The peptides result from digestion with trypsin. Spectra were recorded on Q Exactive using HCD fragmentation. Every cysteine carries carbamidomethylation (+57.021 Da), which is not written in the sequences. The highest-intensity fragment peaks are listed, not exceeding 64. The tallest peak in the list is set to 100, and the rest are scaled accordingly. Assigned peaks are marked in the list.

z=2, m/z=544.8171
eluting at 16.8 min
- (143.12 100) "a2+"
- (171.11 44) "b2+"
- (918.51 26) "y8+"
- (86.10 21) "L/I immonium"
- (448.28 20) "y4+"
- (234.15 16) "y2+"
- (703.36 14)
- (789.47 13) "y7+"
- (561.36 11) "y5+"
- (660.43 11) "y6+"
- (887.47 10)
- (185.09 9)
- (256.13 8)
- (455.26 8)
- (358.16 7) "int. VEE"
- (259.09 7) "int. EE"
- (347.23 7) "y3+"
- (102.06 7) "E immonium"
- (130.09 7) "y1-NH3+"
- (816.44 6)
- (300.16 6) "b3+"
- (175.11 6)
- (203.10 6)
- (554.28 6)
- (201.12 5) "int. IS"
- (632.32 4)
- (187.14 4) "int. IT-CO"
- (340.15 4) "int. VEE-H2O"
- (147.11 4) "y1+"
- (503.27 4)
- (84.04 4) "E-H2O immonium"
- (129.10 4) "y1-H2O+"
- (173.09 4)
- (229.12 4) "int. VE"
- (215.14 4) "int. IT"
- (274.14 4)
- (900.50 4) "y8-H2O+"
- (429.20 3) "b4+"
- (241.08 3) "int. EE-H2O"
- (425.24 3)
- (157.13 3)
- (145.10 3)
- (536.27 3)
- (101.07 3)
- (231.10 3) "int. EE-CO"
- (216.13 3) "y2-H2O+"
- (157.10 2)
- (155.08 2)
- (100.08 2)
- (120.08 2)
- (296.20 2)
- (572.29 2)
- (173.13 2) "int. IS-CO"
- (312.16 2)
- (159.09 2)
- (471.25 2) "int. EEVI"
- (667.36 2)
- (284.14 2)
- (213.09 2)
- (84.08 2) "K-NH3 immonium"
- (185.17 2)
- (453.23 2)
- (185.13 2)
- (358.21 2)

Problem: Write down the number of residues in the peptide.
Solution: Length: 10 residues.

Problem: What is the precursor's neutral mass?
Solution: With 1.00728 as the proton mass, (m/z − 1.00728) × 2 = 1087.620 Da.

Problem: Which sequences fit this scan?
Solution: AVEEVITISK (99%)

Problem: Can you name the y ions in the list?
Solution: y1, y2, y3, y4, y5, y6, y7 and y8.